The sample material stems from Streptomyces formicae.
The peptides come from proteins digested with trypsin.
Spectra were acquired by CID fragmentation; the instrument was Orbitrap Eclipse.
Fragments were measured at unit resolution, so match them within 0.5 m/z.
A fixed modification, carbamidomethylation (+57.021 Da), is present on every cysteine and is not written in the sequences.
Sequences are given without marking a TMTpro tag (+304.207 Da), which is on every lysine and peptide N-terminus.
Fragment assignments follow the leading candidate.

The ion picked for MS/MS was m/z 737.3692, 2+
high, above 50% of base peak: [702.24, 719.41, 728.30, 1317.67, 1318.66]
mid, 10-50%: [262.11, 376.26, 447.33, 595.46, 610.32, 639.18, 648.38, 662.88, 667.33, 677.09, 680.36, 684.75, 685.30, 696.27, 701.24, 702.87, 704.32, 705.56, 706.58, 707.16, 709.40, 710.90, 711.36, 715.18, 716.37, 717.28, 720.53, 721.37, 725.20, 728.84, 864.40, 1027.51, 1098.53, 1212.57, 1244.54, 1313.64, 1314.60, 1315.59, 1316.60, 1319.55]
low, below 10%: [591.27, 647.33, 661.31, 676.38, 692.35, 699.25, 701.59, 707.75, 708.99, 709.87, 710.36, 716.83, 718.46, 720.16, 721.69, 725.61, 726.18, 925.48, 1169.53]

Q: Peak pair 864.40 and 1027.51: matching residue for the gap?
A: Gap of 163.11 observed, consistent with residue mass 163.06 for tyrosine (Y).

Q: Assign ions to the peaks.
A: 728.30 p-H2O++; 610.32 b3; 864.40 y8; 1212.57 b9; 1098.53 y10; 1027.51 y9; 447.33 b2; 680.36 y6; 376.26 b1; 262.11 y2; 925.48 b6

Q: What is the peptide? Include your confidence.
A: AAYPSMSAESR 0.99

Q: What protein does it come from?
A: Catalase (KY5_1531c, A0A291Q4C0), residues 634 to 644.

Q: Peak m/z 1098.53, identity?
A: m/z: 1098.53 | Ion: y10 | Description: the last 10 residues (AYPSMSAESR), charge 1+

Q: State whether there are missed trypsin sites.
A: Zero.